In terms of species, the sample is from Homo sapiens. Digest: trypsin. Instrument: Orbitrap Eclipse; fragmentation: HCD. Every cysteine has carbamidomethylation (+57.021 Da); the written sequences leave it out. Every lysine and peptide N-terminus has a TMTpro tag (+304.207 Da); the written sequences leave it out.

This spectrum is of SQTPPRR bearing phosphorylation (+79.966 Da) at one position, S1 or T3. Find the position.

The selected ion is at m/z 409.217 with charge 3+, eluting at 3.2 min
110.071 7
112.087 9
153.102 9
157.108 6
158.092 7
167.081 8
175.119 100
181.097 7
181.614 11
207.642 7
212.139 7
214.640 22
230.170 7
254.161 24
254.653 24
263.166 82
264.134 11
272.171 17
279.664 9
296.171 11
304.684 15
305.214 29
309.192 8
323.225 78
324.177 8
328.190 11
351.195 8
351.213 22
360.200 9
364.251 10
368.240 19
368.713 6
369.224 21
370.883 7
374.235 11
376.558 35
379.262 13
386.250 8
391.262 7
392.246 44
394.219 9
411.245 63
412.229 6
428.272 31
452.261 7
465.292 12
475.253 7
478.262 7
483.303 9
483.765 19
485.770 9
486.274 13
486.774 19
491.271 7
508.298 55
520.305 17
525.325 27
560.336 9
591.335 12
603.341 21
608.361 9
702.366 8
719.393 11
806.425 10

Fits T3, not S1: b1 at 392.246 and b2 at 520.305. The location is T3: SQT(ph)PPRR.

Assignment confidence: 0.99
Peaks accounted for: 175.12 y1, 263.17 y4(2+), 411.25 y3-NH3, 508.30 y4-NH3, 392.25 b1, 376.56 precursor-H3PO4(3+), 428.27 y3, 305.21 whole tag, 525.33 y4, 254.65 y4-NH3(2+), 254.16 internal PR, 351.21 internal PPR, 214.64 y3(2+), 603.34 b3-H3PO4, 520.31 b2, 304.68 y5-H3PO4(2+), 364.25 a1, 608.36 y5-H3PO4, 112.09 Imm-R-NH3, 158.09 y1-NH3, 368.71 y6-H3PO4(2+), 157.11 y1-H2O